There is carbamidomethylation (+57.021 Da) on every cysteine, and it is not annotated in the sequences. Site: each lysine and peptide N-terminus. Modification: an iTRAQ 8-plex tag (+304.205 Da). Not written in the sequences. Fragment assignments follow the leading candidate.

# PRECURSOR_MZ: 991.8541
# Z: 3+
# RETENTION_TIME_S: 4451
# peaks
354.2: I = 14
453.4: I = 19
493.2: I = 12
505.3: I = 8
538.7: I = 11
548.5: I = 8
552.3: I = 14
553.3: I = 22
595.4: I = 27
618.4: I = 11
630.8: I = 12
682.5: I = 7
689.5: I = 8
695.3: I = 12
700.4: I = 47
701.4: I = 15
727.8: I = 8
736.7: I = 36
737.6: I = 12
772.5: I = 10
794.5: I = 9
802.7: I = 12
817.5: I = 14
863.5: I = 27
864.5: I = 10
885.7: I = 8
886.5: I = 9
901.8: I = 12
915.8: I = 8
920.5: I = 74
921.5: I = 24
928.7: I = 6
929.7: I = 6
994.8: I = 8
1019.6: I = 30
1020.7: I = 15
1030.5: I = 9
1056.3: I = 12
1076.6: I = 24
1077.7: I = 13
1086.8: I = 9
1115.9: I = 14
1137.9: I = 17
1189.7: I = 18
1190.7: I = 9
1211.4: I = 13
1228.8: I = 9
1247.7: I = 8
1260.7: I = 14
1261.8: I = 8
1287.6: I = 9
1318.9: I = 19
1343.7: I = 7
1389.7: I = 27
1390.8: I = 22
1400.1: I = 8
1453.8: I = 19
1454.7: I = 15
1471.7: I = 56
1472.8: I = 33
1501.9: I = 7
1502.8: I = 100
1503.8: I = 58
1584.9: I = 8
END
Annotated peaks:
505.3,b2
553.3,y4
595.4,b8++
618.4,b3
682.5,y5-H2O
689.5,b4
700.4,y5
701.4,y5 iso1
736.7,y12++
817.5,b5
863.5,y6
920.5,y7
921.5,y7 iso1
928.7,b14++
1019.6,y8
1020.7,y8 iso1
1056.3,b17++
1076.6,b7
1077.7,b7 iso1
1137.9,b18++
1189.7,b8
1190.7,b8 iso1
1211.4,b19++
1260.7,b9
1318.9,b21++
1389.7,b10
1390.8,b10 iso1
1453.8,y12-H2O
1454.7,y12-H2O iso1
1471.7,y12
1472.8,y12 iso1
1502.8,b11
1503.8,b11 iso1
1584.9,y13
Interpretation: EALAQCVLAEIPQQVVGYFNTYR
Reliability: 99%
Modified residues: only the fixed ones
Precursor mass error: +1.1 ppm
Share of listed intensity explained: 74%
Order not shown by the fragments: E1-A2, C6-V7, P12-Q14, N20-T21, Y22-R23

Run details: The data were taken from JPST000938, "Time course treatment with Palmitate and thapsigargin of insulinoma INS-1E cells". Sample organism: Rattus rattus. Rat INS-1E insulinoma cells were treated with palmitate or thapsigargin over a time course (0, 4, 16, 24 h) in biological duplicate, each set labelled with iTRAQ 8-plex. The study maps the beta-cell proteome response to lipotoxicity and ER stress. Sample details: material: INS-1E insulinoma cells; strain: INS-1E. The protease here was trypsin. Instrument and fragmentation method: LTQ Orbitrap Velos, CID. Fragments were measured at unit resolution, so match them within 0.5 m/z.